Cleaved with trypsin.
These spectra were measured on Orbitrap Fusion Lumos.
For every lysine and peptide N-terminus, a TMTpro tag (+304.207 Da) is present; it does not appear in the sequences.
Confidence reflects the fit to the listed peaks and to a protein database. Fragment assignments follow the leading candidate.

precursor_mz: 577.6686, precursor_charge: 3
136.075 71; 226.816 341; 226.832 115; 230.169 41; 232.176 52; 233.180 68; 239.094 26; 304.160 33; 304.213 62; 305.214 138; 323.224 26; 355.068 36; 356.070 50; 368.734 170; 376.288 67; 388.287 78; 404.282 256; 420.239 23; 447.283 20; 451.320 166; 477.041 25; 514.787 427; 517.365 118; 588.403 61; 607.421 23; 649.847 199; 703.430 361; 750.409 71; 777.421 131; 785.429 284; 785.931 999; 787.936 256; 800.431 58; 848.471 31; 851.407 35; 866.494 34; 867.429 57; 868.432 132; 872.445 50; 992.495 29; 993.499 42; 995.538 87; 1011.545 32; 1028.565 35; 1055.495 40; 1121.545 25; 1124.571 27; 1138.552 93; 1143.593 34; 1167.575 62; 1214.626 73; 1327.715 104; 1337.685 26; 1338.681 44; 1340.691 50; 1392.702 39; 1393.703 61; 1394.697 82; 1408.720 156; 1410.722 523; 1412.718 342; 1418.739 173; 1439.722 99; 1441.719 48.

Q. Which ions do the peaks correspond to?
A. 451.320 (y1 +K), 607.421 (y2 +R), 304.213 (y2^2), 368.734 (y3^2 +E), 1028.565 (y5 +YE), 514.787 (y5^2), 1143.593 (y6 +D), 1214.626 (y7 +A), 1327.715 (y8 +I), 404.282 (b1 +V), 517.365 (b2 +I), 588.403 (b3 +A), 703.430 (b4 +D), 866.494 (b5 +Y), 995.538 (b6 +E), 1124.571 (b7 +E), 1011.545 (y5-NH3), 376.288 (a1), 136.075 (immonium Y), 305.214 (whole tag)

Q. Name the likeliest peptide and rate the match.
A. {"VIADYEERK": "confident, 99%"}